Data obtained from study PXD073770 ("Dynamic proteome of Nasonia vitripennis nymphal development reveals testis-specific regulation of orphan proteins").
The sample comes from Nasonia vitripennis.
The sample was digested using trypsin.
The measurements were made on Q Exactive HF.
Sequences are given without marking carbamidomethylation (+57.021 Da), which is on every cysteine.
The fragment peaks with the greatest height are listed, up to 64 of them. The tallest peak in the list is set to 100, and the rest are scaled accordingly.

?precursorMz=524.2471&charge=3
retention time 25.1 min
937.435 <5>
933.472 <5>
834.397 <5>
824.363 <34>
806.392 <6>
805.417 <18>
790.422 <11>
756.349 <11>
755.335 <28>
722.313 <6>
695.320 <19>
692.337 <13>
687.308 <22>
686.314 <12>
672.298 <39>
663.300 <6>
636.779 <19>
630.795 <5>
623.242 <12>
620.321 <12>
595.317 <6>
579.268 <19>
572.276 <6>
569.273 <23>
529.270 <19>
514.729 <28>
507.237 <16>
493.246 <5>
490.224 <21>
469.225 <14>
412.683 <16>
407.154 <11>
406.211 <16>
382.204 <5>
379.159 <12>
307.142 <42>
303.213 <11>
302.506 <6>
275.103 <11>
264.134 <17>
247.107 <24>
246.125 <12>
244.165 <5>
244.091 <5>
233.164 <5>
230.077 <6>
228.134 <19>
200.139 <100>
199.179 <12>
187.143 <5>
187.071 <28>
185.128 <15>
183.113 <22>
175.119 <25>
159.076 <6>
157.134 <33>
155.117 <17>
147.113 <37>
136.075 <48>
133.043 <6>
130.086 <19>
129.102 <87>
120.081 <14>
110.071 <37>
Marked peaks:
- y1 +K, 147.113
- y5, 572.276
- y6 +D, 687.308
- y7 +H, 824.363
- y7^2+, 412.683
- y8 +I, 937.435
- y8^2+, 469.225
- y10^2+ +GY, 579.268
- y11^2+ +D, 636.779
- y12^2+ +A, 672.298
- b2 +NL, 228.134
- y1-18, 129.102
- y1-17, 130.086
- y12-18^2+, 663.300
- a2, 200.139
- internal ADG, 244.091
- internal ADGY, 407.154
- Imm-H, 110.071
- Imm-Y, 136.075
Possible peptides: {"NLADGYIHDSNSHK": "almost certain"}
PTMs: none; Formula: C66H99N21O24; Calculated mass: 1569.7172 Da; Explained intensity: 46%; Bonds covered: 8 of 13; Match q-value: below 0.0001; Protein match: Ebony (100679908, A0A7M7GEG5); Residues: 383-396; Measured neutral mass: 1569.719 Da; Order not fixed by the main ion series: N1-L2, G5-Y6, S10-H13